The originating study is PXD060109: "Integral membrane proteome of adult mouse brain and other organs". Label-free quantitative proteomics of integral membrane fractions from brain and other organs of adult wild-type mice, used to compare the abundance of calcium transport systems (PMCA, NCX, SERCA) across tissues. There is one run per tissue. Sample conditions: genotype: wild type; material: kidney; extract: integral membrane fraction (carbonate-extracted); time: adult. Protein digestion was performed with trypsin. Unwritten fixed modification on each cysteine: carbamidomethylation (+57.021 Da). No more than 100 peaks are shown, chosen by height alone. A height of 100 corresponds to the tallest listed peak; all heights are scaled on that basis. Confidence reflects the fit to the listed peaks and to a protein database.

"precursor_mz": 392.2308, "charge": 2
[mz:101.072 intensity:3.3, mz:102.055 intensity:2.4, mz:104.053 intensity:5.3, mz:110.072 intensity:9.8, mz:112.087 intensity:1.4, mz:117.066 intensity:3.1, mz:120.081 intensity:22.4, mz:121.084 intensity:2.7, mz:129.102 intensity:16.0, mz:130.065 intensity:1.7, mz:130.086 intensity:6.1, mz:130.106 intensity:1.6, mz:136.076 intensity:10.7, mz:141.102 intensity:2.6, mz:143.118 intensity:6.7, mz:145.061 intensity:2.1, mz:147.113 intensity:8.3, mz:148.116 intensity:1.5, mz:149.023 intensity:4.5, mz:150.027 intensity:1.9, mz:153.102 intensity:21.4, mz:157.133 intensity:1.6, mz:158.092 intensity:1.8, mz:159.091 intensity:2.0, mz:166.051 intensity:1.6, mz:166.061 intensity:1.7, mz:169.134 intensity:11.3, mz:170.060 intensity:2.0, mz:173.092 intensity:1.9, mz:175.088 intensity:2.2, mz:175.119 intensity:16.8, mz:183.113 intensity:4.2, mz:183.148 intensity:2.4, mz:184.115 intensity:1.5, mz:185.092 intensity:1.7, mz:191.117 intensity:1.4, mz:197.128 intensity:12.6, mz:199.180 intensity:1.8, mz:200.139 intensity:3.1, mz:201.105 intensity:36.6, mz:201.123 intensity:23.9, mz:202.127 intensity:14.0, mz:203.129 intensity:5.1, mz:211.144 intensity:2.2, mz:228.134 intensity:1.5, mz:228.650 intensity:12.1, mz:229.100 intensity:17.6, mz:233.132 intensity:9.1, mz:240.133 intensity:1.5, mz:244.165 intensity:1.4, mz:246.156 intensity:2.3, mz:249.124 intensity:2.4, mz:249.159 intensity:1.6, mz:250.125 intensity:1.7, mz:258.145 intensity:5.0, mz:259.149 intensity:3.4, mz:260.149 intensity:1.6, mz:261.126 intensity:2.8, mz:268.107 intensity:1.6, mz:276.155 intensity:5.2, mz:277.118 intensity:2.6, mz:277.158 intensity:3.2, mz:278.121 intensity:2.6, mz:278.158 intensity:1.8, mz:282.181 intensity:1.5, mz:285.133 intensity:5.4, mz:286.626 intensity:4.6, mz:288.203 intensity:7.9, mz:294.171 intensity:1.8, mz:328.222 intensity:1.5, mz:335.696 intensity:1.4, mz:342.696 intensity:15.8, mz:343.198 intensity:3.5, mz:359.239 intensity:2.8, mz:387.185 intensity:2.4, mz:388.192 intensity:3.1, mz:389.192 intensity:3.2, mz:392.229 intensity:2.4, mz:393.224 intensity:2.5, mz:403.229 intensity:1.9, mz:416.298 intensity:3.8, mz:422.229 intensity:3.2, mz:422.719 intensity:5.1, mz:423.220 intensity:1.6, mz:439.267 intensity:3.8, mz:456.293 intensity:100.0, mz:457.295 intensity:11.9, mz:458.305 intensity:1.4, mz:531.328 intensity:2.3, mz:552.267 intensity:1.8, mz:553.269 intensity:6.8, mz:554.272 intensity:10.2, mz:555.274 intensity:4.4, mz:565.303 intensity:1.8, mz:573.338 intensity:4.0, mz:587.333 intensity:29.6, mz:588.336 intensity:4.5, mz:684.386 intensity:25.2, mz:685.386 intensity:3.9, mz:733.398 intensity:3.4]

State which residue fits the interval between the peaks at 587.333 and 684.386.
The separation is 97.053, consistent with proline (P) at residue mass 97.053.

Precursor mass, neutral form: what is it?
It is 782.447 Da, since (m/z − 1.00728) × 2 gives that value.

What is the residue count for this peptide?
The peptide has 7 residues.

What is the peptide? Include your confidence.
VPMPLAR
Conf.: 0.99

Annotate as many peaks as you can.
175.12 = y1, 246.16 = y2, 359.24 = y3, 456.29 = y4, 228.65 = y4^2, 587.33 = y5, 294.17 = y5^2, 684.39 = y6, 342.70 = y6^2, 197.13 = b2, 158.09 = y1-17, 439.27 = y4-17, 169.13 = a2, 392.23 = parent^2, 282.18 = PLA internal, 104.05 = imm. M, 112.09 = imm. R-17, 343.20 = y6^2 M+1, 457.30 = y4 M+1, 588.34 = y5 M+1, 685.39 = y6 M+1

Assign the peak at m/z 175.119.
The signal at m/z 175.119 is annotated y1: the last residue (R), charge 1+.

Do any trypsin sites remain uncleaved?
None present.